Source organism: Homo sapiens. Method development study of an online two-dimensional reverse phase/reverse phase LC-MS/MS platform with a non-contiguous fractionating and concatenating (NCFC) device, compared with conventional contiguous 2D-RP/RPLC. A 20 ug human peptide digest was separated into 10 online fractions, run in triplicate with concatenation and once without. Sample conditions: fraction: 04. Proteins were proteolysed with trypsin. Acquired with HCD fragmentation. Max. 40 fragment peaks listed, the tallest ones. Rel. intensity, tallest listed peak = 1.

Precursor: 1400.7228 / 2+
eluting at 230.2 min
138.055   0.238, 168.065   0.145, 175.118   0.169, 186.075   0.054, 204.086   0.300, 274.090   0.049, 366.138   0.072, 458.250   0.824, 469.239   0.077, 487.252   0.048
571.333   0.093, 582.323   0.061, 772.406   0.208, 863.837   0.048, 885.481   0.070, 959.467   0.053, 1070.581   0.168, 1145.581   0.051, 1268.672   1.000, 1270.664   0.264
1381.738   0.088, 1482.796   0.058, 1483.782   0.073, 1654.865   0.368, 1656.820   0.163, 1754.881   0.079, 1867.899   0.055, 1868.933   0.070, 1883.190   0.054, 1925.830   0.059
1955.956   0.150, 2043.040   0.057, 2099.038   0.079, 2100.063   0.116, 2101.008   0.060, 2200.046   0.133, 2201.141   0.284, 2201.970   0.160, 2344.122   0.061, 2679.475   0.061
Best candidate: SVVNSITGSSNVGDTLPTGQLSNIPWR as its M+1 isotope
Probability: 90%
Runners-up: -
PTMs: none | Molecular formula: C120H195N35O42 | Calculated monoisotopic mass: 2798.4199 Da | Intensity explained: 54% | Bonds covered: 12 of 26 | Taxon: Homo sapiens | Measured neutral mass: 2799.431 Da (M+1 peak) | Order taken from the database: S1-S5, I6-T7, G8-V12, G13-D14, P17-T18, G19-Q20, S22-N23, P25-W26
Annotation: 175.118 -> y1, 458.250 -> y3, 469.239 -> b5-H2O, 487.252 -> b5, 571.333 -> y4, 582.323 -> b6-H2O, 772.406 -> y6, 885.481 -> y7, 1070.581 -> y9, 1145.581 -> b12, 1268.672 -> y11, 1381.738 -> y12, 1482.796 -> y13, 1654.865 -> y15, 2099.038 -> y20